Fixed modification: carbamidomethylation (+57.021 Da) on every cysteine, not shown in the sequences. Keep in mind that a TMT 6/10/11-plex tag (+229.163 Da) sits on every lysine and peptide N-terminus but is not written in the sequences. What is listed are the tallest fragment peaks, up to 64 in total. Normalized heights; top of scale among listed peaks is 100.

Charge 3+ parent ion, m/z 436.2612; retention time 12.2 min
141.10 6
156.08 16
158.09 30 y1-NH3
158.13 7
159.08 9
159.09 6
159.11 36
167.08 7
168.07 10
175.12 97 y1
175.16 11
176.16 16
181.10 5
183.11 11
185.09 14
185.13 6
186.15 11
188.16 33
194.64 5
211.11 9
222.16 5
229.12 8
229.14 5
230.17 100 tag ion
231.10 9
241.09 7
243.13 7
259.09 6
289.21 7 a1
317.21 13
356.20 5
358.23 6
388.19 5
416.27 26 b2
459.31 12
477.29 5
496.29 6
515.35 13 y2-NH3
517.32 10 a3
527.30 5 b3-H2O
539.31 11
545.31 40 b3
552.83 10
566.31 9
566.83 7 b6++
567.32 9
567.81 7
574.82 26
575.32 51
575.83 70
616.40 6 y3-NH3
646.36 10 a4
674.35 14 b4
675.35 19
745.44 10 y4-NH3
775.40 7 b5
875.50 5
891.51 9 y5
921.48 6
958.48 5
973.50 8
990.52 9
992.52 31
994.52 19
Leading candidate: SVEETKR (prob. 0.99)
Elemental formula: C50[13C]8H101N13[15N]2O18 | Explained intensity: 39% | Bonds covered: 5 of 6 | Order taken from the database: S1-V2

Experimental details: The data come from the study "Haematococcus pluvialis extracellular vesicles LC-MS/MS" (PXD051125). Sample details: organism: Haematococcus pluvialis; material: extracellular vesicles from culture medium; treatment: high light (350 µmol/m2/s) and sodium acetate (45 mM) stress; extract: exosome protein extraction kit, tryptic peptides; method: TMT labelling, HPLC fractionation, LC-MS/MS. Digestion protease: trypsin.